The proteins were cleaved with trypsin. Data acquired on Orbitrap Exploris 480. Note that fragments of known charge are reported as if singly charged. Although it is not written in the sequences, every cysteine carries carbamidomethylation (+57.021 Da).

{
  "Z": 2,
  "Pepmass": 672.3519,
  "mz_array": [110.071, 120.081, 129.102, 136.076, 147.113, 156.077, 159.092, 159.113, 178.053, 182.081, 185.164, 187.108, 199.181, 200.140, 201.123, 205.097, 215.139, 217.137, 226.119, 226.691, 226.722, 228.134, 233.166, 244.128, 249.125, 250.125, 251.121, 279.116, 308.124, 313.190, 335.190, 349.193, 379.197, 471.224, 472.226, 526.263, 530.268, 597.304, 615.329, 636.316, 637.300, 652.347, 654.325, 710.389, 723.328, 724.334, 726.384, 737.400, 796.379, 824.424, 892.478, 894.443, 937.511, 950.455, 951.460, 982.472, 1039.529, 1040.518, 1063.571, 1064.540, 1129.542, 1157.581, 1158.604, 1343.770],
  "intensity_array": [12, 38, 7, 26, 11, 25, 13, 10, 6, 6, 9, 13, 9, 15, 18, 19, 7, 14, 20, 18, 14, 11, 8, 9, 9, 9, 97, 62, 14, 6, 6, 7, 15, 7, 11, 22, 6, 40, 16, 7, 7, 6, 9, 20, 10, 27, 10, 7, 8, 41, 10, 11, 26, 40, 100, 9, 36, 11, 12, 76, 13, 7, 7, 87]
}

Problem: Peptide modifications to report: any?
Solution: No modifications to list.

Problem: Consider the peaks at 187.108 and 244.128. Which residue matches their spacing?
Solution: Gap: 57.020 | Match: glycine (G) | Residue mass: 57.021

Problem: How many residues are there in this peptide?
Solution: 13 residues long.

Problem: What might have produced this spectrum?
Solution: VSGYLNLAADLAH
Reliability: firm, 99%
Next best: n/a

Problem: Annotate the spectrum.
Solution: 110.07 [imm H], 136.08 [imm Y], 156.08 [y1], 159.11 [a2], 187.11 [b2], 226.12 [b3-H2O], 244.13 [b3], 308.12 [internal-SGY], 526.26 [y5], 597.30 [y6], 710.39 [y7], 824.42 [y8], 937.51 [y9], 1157.58 [y11]